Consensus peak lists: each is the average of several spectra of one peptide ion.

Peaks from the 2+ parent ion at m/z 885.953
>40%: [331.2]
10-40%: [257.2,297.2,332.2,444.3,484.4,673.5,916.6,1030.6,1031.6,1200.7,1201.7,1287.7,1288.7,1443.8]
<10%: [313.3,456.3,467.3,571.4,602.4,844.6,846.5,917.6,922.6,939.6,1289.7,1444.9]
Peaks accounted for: 331.2 -> y3 +PSK; 444.3 -> y4 +I; 602.4 -> y6 +AS; 673.5 -> y7 +A; 916.6 -> y10 +AGN(deam); 1030.6 -> y11 +N; 1200.7 -> y13 +GL; 1287.7 -> y14 +S; 1443.8 -> y16 +GV; 257.2 -> b3 +NAA; 484.4 -> b6 +AGV; 571.4 -> b7 +S; 313.3 -> y3-H2O; 467.3 -> b6-NH3; 456.3 -> a6; 917.6 -> y10 iso1; 1031.6 -> y11 iso1; 1201.7 -> y13 iso1; 1288.7 -> y14 iso1; 1444.9 -> y16 iso1
Sequence: NAAAGVSGLNAGN(deam)AASIPSK (prob. 75%) or NAAAGVSGLN(deam)AGNAASIPSK (prob. 25%)
Too few site-determining ions to place the modification firmly.
Protein: Non-specific lipid-transfer protein (P19656) | Species: Zea mays

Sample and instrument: Origin (species): Zea mays. Fragmented by HCD. Low-resolution MS/MS; allow 0.5 m/z on fragment masses.